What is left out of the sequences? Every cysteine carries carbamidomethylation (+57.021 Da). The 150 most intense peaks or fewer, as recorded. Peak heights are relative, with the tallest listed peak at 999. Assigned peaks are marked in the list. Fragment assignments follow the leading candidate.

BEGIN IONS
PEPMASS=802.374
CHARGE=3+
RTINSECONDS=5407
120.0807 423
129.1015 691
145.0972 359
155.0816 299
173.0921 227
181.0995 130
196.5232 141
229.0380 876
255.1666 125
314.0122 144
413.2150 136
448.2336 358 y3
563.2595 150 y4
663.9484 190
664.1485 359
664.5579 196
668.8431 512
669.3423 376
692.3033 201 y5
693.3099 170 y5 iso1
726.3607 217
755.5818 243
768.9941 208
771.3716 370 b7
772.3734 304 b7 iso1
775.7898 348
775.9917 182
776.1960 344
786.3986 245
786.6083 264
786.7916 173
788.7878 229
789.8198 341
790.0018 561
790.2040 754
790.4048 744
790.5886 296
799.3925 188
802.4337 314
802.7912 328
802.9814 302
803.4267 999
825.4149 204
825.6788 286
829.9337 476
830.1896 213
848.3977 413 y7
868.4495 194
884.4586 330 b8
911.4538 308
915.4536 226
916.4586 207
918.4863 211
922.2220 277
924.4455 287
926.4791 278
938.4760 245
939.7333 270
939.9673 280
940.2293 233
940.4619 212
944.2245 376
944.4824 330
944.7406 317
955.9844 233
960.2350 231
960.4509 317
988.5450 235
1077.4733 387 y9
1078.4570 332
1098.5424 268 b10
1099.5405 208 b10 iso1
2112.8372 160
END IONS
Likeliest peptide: KDQQEAALVDMVNDGVEDLRC - probable, 90%
Mods: only the fixed ones | Formula: C97H161N29O38S2 | Monoisotopic mass: 2404.0999 Da | Intensity explained: 14% | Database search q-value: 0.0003 | Source protein: Glutathione S-transferase P (GSTP1, P09211) | Position in protein: 82-102

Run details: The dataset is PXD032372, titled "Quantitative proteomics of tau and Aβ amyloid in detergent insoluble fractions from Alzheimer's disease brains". The sample under study is from Homo sapiens. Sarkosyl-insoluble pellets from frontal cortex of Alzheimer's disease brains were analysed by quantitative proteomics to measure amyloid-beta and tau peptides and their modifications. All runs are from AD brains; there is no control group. Recorded for this sample: material: frontal cortex; clinical group: Alzheimer's disease. Protease: Lys-N. Instrument: Orbitrap Eclipse (fragmentation by HCD).